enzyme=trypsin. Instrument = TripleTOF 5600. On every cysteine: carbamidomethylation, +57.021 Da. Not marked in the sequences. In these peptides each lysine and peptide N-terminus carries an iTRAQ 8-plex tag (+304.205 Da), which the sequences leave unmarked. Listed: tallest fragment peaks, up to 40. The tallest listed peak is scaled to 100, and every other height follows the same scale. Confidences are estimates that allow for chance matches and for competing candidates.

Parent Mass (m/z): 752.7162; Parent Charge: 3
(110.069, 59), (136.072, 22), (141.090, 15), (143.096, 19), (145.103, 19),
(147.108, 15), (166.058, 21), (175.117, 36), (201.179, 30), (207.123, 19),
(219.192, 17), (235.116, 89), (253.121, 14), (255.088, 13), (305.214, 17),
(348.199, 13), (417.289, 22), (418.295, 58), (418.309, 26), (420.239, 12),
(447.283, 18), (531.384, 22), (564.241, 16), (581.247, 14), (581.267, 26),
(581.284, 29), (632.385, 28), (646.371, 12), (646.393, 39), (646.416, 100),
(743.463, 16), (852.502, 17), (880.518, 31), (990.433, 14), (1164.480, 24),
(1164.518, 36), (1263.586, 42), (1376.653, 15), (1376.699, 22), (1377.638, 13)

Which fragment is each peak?
646.416  b3
110.069  imm(H)
418.295  b1
1263.586  y10
175.117  y1
880.518  b5
581.267  y4
1164.480  y9
531.384  b2
305.214  tag ion
743.463  b4
564.241  y4-NH3
1376.653  y11
990.433  y7

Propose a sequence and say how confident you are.
IIDPHLVSSFFDNYER
ID confidence: very strong
Runners-up: nothing close